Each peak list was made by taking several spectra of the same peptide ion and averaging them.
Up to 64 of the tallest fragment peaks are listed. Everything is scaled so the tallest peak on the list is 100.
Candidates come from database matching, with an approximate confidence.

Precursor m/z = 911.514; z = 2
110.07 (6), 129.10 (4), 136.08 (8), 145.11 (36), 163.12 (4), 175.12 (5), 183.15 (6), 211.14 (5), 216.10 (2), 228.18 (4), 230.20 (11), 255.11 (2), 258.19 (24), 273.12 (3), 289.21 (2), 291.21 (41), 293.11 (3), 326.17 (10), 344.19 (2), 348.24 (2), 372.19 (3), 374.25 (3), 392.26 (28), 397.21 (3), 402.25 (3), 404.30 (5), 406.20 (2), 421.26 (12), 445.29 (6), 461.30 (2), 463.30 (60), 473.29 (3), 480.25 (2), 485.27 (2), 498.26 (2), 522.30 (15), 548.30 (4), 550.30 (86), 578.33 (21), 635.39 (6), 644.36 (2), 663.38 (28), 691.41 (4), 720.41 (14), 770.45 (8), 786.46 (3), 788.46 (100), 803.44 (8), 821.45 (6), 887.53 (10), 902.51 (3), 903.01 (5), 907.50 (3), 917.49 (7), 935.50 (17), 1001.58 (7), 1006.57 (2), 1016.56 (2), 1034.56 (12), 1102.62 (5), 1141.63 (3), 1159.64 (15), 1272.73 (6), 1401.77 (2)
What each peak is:
- 136.08: Y immonium
- 145.11: intact tag
- 183.15: internal PL-CO
- 211.14: internal PL
- 216.10: internal TN
- 230.20: a1
- 255.11: internal GTN-H2O
- 258.19: b1
- 273.12: internal GTN
- 291.21: y1
- 293.11: internal YE
- 326.17: internal PLD
- 372.19: internal GTNV
- 374.25: y2-H2O
- 392.26: y2
- 397.21: internal PLDA
- 406.20: internal YEL
- 421.26: b2
- 445.29: y3-H2O
- 463.30: y3
- 498.26: internal PLDAT
- 522.30: a3
- 550.30: b3
- 578.33: y4
- 635.39: a4
- 663.38: b4
- 691.41: y5
- 720.41: b5
- 770.45: y6-H2O
- 788.46: y6
- 803.44: b6-H2O
- 821.45: b6
- 887.53: y7
- 902.51: precursor-H2O^2+
- 903.01: precursor-NH3^2+
- 907.50: a7
- 917.49: b7-H2O
- 935.50: b7
- 1001.58: y8
- 1006.57: a8
- 1016.56: b8-H2O
- 1034.56: b8
- 1102.62: y9
- 1141.63: y10-H2O
- 1159.64: y10
- 1272.73: y11
- 1401.77: y12
Peptide: (itraq4)-LYELGTNVPLDATK(itraq4)
Confidence in the match: 0.99
Alternative assignments: none in contention
Mods: an iTRAQ 4-plex tag on the N-terminus and an iTRAQ 4-plex tag on K14
Share of listed intensity explained: 92%
Backbone bonds with an ion: 13 of 13
Order not fixed by the main ion series: none

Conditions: Taxonomy: Plasmodium falciparum. Tandem mass spectra were obtained by HCD.